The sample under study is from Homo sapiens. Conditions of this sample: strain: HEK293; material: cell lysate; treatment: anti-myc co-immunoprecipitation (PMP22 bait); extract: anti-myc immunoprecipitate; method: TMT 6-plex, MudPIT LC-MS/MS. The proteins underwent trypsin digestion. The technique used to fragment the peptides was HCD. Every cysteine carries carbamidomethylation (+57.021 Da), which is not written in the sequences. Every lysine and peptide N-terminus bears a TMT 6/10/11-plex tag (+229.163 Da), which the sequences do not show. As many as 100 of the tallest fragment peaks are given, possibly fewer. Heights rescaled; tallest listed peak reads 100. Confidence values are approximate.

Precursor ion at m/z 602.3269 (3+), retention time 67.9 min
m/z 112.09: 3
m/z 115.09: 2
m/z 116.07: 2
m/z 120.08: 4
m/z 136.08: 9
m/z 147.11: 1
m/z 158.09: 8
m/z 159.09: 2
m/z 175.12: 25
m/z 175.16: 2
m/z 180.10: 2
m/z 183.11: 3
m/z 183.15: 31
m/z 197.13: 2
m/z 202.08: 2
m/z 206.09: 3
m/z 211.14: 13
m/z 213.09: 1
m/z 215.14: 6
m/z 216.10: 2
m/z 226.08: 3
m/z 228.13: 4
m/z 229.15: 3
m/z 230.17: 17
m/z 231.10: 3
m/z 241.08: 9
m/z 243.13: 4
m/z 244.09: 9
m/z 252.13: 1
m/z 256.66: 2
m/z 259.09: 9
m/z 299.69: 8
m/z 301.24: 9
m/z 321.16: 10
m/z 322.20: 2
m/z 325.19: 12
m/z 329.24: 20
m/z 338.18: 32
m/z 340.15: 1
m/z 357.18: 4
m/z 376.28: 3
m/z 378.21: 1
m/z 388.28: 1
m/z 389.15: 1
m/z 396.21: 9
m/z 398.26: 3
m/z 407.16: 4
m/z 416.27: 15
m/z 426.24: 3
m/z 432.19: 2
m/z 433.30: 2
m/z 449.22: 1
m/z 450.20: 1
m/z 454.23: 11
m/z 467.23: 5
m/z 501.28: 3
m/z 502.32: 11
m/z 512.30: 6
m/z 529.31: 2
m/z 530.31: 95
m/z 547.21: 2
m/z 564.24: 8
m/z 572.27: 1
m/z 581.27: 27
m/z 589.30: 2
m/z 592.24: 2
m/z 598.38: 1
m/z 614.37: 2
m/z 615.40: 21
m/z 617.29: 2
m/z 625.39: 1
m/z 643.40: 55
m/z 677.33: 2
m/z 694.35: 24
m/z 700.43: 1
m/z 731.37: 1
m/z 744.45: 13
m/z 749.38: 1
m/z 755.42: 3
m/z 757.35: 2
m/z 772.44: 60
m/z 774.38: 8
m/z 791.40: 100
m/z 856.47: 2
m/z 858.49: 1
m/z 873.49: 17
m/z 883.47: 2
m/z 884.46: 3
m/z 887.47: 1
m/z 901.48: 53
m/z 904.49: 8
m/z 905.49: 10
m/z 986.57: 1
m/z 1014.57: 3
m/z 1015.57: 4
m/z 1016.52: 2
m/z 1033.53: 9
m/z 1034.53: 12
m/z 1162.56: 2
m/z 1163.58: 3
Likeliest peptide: VSNLEELPLNEYR, probability 0.99
Formula: C77[13C]4H130N19[15N]O26
Calculated monoisotopic mass: 1803.9570 Da
Intensity explained: 89%
Backbone bonds with an ion: 12 of 12
Protein's organism: Homo sapiens
Neutral mass: 1803.959 Da
Matched peaks: y1 175.12, y2 338.18, y3 467.23, y4 581.27, y5 694.35, y6 791.40, y6 2+ 396.21, y7 904.49, y8 1033.53, y9 1162.56, b1 329.24, b2 416.27, b3 530.31, b4 643.40, b5 772.44, b6 901.48, b7 1014.57, y1-NH3 158.09, y2-NH3 321.16, y3-H2O 449.22, y3-NH3 450.20, y4-NH3 564.24, y5-NH3 677.33, y6-NH3 774.38, b2-H2O 398.26, b3-H2O 512.30, b4-H2O 625.39, b5-NH3 755.42, b6-H2O 883.47, b6-NH3 884.46, a1 301.24, a2 388.28, a3 502.32, a4 615.40, a5 744.45, a6 873.49, a7 986.57, int(LP-CO) 183.15, int(SN) 202.08, int(LP) 211.14, int(LE-CO) 215.14, int(NE-CO) 216.10, int(NE-H2O) 226.08, int(NL) 228.13, int(EE-CO) 231.10, int(EE-H2O) 241.08, int(LE) 243.13, int(NE) 244.09, int(EE) 259.09, int(PLN) 325.19, int(NLE) 357.18, int(NEY-H2O) 389.15, int(NEY) 407.16, int(PLNE) 454.23, int(PLNEY) 617.29, imm R-NH3 112.09, imm Y 136.08, intact tag 230.17, y9 M+1 1163.58